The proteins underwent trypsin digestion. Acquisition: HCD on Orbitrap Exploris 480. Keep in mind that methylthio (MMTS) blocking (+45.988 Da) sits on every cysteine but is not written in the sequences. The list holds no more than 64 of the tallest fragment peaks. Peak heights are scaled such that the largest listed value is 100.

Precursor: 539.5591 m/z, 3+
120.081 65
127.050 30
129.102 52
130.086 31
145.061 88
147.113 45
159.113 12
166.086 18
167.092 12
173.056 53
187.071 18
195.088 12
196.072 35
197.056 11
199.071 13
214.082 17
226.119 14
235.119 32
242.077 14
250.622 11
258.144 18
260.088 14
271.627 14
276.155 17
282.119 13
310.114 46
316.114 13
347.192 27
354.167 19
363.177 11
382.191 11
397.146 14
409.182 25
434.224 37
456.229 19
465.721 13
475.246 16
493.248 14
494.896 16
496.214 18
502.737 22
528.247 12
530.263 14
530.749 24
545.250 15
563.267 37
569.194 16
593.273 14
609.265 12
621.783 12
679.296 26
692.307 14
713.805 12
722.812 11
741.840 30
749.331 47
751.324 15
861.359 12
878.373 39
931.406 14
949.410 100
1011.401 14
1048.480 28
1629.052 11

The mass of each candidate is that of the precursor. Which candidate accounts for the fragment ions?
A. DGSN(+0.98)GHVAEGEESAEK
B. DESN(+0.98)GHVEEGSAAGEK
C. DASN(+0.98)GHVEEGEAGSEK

A, sequence DGSN(+0.98)GHVAEGEESAEK.

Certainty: 99%
Ion assignments: 129.102 is y1-H2O | 130.086 is y1-NH3 | 145.061 is a2 | 147.113 is y1 | 167.092 is int. GH-CO | 173.056 is b2 | 187.071 is int. EG | 195.088 is int. GH | 242.077 is b3-H2O | 258.144 is y2-H2O | 260.088 is b3 | 276.155 is y2 | 310.114 is int. N(+0.98)GH | 316.114 is int. EGE | 347.192 is y3 | 397.146 is int. SN(+0.98)GH | 409.182 is int. N(+0.98)GHV | 434.224 is y4 | 563.267 is y5 | 569.194 is b6 | 593.273 is y11^2 | 621.783 is y12^2 | 679.296 is y13^2 | 692.307 is y6 | 713.805 is y14-H2O^2 | 722.812 is y14^2 | 749.331 is y7 | 751.324 is y15^2 | 878.373 is y8 | 931.406 is y9-H2O | 949.410 is y9 | 1048.480 is y10